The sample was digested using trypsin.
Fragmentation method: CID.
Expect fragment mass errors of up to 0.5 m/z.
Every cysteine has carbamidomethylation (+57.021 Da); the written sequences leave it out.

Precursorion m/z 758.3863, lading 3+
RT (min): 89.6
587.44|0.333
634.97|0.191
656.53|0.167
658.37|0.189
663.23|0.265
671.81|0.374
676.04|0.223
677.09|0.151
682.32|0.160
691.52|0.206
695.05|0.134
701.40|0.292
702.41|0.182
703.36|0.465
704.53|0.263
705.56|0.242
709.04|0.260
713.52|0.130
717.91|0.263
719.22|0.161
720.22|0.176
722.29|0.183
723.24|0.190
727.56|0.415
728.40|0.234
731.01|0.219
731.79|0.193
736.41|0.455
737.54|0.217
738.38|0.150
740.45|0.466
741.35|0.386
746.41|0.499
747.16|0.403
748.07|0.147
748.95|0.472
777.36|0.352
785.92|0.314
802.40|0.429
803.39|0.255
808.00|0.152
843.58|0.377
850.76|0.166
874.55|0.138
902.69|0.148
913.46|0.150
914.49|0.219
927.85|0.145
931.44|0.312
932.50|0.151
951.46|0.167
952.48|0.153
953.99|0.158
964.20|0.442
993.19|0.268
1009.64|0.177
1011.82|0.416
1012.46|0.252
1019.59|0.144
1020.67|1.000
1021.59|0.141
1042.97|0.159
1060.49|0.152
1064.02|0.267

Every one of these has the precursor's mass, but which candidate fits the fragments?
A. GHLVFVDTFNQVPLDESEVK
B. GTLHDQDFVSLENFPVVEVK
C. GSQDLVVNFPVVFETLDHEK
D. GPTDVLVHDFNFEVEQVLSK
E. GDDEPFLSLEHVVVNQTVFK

Select D (GPTDVLVHDFNFEVEQVLSK).

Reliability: almost certain, 99%
Fragment matches: 703.36 y6 | 802.40 y7 | 931.44 y8 | 902.69 y15^2+ | 1009.64 y17^2+ | 682.32 b7 | 671.81 b12^2+ | 736.41 b13^2+ | 785.92 b14^2+ | 964.20 b17^2+ | 1020.67 b18^2+ | 1064.02 b19^2+ | 914.49 b16^2+ or y8-17 | 1060.49 y9-18 or y18^2+ | 704.53 y6 isotope | 803.39 y7 isotope | 932.50 y8 isotope